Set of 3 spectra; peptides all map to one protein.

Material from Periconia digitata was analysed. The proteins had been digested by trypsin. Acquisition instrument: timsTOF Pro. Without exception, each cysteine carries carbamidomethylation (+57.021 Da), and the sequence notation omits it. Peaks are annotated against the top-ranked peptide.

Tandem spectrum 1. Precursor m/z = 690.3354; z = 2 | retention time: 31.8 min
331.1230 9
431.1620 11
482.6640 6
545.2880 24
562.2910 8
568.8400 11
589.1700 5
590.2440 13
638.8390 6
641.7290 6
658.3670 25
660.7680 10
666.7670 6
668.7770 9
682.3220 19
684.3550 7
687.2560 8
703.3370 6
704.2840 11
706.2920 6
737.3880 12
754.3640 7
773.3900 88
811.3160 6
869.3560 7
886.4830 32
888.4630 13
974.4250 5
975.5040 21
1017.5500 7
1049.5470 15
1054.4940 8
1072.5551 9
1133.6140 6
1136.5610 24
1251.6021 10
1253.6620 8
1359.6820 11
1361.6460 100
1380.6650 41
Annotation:
y4 545.2880
y5 +L 658.3670
y6 +D 773.3900
y7 +I 886.4830
y8 +Y 1049.5470
y9 +S 1136.5610
y10 +D 1251.6021
b3 +QDS 331.1230
b5-17 590.2440
b6-18 704.2840
First choice: QDSYIDLCIPR
Conf.: 99%

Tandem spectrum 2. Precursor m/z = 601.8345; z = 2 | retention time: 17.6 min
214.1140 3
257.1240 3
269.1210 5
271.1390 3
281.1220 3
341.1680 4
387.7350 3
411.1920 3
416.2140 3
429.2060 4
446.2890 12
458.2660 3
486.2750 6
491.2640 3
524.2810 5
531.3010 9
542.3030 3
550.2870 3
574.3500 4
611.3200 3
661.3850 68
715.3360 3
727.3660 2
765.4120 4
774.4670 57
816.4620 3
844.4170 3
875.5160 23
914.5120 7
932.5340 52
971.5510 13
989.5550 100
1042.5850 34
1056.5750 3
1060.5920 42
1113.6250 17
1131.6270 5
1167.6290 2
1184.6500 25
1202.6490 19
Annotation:
y4 446.2890
y5 +Q 574.3500
y6 +S 661.3850
y7 +L 774.4670
y7^2 387.7350
y8 +T 875.5160
y9 +G 932.5340
y10 +G 989.5550
y11 +A 1060.5920
y12 +A 1131.6270
b3 +AAA 214.1140
b4 +G 271.1390
b6 +GT 429.2060
b10 844.4170
b12 +LV 1056.5750
y9-18 914.5120
y9-17^2 458.2660
y10-18 971.5510
y10-18^2 486.2750
y11-18 1042.5850
y12-18 1113.6250
b6-18 411.1920
b7-18 524.2810
b8-18 611.3200
int(AAGG) 257.1240
int(LSQS) 416.2140
First choice: AAAGGTLSQSLVK
Conf.: 99%

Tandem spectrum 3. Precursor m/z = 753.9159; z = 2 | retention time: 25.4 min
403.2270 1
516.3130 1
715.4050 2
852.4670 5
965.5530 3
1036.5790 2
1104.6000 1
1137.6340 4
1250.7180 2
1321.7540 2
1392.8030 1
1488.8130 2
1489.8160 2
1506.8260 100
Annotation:
y4 403.2270
y5 +L 516.3130
y7 +QA 715.4050
y8 +H 852.4670
y9 +I 965.5530
y10 +A 1036.5790
y11 +T 1137.6340
y12 +L 1250.7180
y13 +A 1321.7540
y14 +A 1392.8030
b11 1104.6000
precursor 1506.8260
First choice: NAALTAIHQALAQGK
Conf.: 99%

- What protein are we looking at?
  glutamate-5-semialdehyde dehydrogenase (PDIGIT_LOCUS7640, A0A9W4XJT8).

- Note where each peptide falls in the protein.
  NAALTAIHQALAQGK (31-45), AAAGGTLSQSLVK (62-74), QDSYIDLCIPR (199-209).

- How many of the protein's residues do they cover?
  8% coverage, from 39 of 475 residues.